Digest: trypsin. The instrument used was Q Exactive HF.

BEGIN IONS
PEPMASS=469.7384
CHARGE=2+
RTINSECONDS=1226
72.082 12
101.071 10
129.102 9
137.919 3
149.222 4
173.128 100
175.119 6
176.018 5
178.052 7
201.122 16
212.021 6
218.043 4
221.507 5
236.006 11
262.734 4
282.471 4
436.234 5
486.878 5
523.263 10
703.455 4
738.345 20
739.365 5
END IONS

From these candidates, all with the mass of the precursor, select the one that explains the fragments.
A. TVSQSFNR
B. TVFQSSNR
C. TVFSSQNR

Option A, TVSQSFNR.

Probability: 0.99
What each peak is: {"72.08": "V immonium", "101.07": "Q immonium", "173.13": "a2", "175.12": "y1", "201.12": "b2", "436.23": "y3", "523.26": "y4", "738.35": "y6"}